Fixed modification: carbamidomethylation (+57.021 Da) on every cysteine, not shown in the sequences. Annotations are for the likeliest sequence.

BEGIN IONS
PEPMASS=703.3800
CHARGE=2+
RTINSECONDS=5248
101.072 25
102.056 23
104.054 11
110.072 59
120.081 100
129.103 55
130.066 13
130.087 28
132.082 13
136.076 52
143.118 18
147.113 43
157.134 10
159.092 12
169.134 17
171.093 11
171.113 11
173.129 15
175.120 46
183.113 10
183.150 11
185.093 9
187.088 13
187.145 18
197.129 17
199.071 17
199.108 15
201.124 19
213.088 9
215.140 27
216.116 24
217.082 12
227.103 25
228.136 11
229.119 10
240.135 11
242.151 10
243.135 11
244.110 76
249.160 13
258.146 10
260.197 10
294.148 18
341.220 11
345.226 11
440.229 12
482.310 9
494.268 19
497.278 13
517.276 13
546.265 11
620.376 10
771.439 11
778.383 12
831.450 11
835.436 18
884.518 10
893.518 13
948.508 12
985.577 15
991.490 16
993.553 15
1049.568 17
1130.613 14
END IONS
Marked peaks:
ion	m/z
M immonium	104.054
y(1)-H2O	129.103
y(1)-NH3	130.087
y(1)	147.113
W immonium	159.092
a(2)	216.116
b(2)	244.110
y(2)	294.148
b(4)-H2O	440.229
y(4)	494.268
y(7)-CH4SO	771.439
y(7)	835.436
y(8)-CH4SO	884.518
y(9)	1049.568
Top hit: GWLTINNISLM(+15.99)K - very strong
Modifications: oxidation on M11; Calculated mass: 1404.7435 Da; Intensity explained: 29%; Backbone bonds with an ion: 6 of 11; Protein: Dynamin-2 (DNM2, P50570); Position in protein: 524-535; Protein's organism: Homo sapiens

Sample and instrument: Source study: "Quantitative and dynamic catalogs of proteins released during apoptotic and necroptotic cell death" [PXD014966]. Sampled organism(s): Homo sapiens. Experimental condition: time: 7 h; method: label-free. Digested with trypsin. Spectra were acquired by HCD fragmentation.